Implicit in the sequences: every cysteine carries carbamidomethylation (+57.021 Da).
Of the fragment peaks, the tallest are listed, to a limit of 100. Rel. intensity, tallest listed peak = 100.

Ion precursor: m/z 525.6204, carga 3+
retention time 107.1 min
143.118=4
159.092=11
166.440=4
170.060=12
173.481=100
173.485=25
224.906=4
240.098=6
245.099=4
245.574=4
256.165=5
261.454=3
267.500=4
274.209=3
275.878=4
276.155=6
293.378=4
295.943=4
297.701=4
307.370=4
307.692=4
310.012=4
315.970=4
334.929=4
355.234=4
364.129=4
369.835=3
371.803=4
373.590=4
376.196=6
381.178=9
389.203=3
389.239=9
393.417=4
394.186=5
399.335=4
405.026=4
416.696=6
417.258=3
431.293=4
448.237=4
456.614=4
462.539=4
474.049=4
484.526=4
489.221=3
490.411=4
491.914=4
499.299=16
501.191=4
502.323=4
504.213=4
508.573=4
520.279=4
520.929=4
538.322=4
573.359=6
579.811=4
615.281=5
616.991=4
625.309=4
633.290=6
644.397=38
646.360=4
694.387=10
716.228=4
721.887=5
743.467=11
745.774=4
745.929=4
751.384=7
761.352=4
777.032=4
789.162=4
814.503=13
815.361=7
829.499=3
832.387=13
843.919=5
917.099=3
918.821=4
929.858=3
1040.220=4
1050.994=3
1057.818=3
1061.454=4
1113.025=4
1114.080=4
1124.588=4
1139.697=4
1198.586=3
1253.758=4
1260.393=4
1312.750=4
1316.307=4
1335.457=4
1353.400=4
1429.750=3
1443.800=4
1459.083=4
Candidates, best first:
#1 M(ox)KDIEQAVAAILEK (99%)
Modified residues: oxidation on M1
Molecular formula: C68H119N17O23S
Explained intensity: 24%
Bond coverage: 8 of 13
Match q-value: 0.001
Protein: Uncharacterized protein (CHLRE_08g363700v5, A0A2K3DGN7)
Position in protein: 79-92
Specificity: one end was not made by the enzyme
Residues whose order the peaks leave open: M1-E5, E13-K14
Explained peaks: y2+ +EK (276.155), y3+ +L (389.239), y4+ +I (502.323), y5+ +A (573.359), y6+ +A (644.397), y7+ +V (743.467), y8+ +A (814.503), b5+ (633.290), b6+ +Q (761.352), b6++ (381.178), b7+ +A (832.387), b7++ (416.696), b5-H2O+ (615.281), b7-NH3+ (815.361), internal AAI (256.165), internal VAAI (355.234)

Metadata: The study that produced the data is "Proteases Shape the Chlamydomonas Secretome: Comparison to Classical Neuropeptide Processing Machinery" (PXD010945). The sample was obtained from Chlamydomonas reinhardtii. Recorded for this sample: material: soluble secretome of mating gametes; extract: SDS-PAGE gel slice, tryptic digest. The protease used was trypsin. Mass spectrometer: Orbitrap Fusion. Fragmentation method: HCD.